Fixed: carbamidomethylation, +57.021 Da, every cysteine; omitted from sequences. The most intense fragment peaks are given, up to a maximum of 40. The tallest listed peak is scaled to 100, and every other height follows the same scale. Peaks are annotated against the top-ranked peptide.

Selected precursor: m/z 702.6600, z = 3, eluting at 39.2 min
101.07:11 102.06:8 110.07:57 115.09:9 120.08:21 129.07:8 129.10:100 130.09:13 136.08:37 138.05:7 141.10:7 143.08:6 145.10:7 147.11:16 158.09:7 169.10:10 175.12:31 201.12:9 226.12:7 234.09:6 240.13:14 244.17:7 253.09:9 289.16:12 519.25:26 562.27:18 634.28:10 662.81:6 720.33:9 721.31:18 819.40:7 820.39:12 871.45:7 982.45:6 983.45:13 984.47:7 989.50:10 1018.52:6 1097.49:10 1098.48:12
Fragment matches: 101.07 is int. AG-CO, 102.06 is immonium E, 110.07 is immonium H, 129.07 is int. AG, 136.08 is immonium Y, 158.09 is y1-NH3, 175.12 is y1, 201.12 is int. SL, 240.13 is b2-H2O, 253.09 is int. HD, 289.16 is y2, 519.25 is y4, 562.27 is b11²⁺, 634.28 is y5, 721.31 is y6, 820.39 is y7, 871.45 is b9, 983.45 is y8, 1098.48 is y9
Hits:
- KEDLAGGSLHDYVSN(deam)TENR	0.99
Monoisotopic mass: 2104.9661 Da
Mass error: -3.8 ppm
Matched intensity: 53%
Bonds covered: 9 of 18

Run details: Sample source (organism): Homo sapiens. Protein cleavage by trypsin. For these spectra the fragmentation method was HCD.